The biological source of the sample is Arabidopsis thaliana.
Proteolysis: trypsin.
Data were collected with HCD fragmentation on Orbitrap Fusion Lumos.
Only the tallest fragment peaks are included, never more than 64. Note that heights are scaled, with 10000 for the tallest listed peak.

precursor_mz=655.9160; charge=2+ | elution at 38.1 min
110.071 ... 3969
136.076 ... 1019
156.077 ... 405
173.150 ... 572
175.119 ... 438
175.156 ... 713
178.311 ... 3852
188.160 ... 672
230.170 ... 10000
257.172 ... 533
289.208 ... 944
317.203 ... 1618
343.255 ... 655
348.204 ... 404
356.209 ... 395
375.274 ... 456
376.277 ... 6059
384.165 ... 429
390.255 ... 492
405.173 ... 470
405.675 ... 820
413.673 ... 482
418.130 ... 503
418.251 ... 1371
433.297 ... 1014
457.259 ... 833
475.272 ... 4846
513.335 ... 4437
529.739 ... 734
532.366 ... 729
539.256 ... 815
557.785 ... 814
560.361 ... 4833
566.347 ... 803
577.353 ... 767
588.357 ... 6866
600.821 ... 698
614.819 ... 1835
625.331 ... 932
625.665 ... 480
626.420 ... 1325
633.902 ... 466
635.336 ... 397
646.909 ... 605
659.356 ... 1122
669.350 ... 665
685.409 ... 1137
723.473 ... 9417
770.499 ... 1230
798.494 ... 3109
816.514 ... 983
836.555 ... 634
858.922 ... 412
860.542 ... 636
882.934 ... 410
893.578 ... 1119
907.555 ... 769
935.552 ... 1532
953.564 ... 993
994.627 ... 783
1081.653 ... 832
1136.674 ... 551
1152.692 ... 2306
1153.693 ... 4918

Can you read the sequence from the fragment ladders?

Precursor neutral mass is 1309.817 Da (m/z 655.9160, charge state 2+).

The y ladder begins at 19.018 (water plus a proton) and is read from the C-terminus:
y1 376.277: +357.259 = K(+229.16)
y2 513.335: +137.058 = H
y3 626.420: +113.085 = L/I
y4 723.473: +97.053 = P
y5 836.555: +113.082 = L/I
y6 893.578: +57.023 = G
y7 994.627: +101.049 = T
Step from the final y ion to the whole peptide (MH+): 316.20 = S with the terminal +229.16

Take a proton (1.007) as the start and read the b series from the N-terminus:
b1 317.203: +316.196 = S with the terminal +229.16
b2 418.251: +101.048 = T
b3 475.272: +57.021 = G
b4 588.357: +113.085 = L/I
b5 685.409: +97.052 = P
b6 798.494: +113.085 = L/I
b7 935.552: +137.058 = H
Last b -> MH+ - H2O (whole peptide): 357.26 = K(+229.16)

So the match is [TMT6plex]-STGLPLHK[TMT6plex], and its mass works out to 1309.812 Da. The masses do not tell L from I, so that choice is not read from the ladders.

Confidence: 99%
Assignments: whole tag 230.170; y4 723.473; b4 588.357; y1 376.277; b3 475.272; a4 560.361; y2 513.335; H immonium 110.071; b6 798.494; b1 317.203; b7 935.552; b2 418.251; y3 626.420; a6 770.499; b5 685.409; y6 893.578; a1 289.208; b3-H2O 457.259; y7 994.627; a7 907.555; y5 836.555; parent-H2O^2 646.909; a2 390.255; internal-PLH 348.204